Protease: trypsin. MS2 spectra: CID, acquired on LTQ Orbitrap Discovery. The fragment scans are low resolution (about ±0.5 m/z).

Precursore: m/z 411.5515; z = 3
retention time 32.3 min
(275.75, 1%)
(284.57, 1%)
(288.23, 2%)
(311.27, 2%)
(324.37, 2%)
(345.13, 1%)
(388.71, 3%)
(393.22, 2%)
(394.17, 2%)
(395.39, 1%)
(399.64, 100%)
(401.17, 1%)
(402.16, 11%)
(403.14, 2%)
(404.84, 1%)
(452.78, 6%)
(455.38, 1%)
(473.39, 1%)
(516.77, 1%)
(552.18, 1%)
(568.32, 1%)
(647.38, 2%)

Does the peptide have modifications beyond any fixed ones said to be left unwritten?
No modification to report.

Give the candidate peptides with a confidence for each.
EAQTRPFDIR
Estimated confidence: high
Next best: none

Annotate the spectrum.
y6-H2O 2+ = 393.22, y6 2+ or a4 = 402.16, y7 2+ = 452.78, y5 = 647.38

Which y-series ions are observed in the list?
y5 and y7.

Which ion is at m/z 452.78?
For m/z 452.78, the assignment is y7 2+: the last 7 residues (TRPFDIR), charge 2+.

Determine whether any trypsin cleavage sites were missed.
None.

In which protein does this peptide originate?
Myosin-6 (Myh6, Q02566), residues 25 to 34.